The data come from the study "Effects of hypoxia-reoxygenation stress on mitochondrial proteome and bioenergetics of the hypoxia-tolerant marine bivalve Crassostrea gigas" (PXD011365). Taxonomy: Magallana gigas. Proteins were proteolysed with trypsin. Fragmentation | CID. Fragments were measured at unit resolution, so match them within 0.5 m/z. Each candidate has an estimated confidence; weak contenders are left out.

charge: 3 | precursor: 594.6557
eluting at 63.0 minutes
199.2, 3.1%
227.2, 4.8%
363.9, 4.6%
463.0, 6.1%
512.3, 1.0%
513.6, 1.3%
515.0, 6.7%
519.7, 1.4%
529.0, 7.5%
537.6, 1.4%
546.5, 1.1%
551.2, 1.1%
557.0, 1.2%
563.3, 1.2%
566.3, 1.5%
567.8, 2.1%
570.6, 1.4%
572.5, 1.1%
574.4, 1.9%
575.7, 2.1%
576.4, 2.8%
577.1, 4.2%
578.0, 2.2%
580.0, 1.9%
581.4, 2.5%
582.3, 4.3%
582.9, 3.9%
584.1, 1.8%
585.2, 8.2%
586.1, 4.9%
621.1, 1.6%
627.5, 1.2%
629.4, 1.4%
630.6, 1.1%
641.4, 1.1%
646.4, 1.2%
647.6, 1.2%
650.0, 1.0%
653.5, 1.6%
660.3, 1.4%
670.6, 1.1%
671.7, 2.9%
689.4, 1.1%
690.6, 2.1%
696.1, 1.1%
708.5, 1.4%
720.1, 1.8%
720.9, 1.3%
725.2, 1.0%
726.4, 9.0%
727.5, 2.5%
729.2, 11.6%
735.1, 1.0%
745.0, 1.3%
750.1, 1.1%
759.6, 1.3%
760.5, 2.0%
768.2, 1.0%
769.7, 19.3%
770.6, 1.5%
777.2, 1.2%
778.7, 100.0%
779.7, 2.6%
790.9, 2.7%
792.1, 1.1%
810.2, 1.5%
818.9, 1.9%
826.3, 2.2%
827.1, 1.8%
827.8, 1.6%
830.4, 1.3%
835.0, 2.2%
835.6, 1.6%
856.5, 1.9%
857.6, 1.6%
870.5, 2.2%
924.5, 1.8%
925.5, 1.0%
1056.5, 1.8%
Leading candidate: IIVDTAKEWPTYFAK 99%
Modified residues: none
Chemical formula: C86H128N18O23
Error: +3.0 ppm
Backbone bonds with an ion: 6 of 14
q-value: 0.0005
Observed mass: 1780.945 Da
Order not shown by the fragments: D4-A6, K7-E8, P10-K15
Assignments: 778.7: y13²⁺; 769.7: y13-H2O²⁺; 729.2: y12²⁺; 726.4: y6; 585.2: y9²⁺; 529.0: b9²⁺; 227.2: b2; 363.9: y6²⁺; 199.2: a2; 576.4: y9-H2O²⁺; 727.5: y6 M+1; 835.0: y14²⁺; 870.5: b8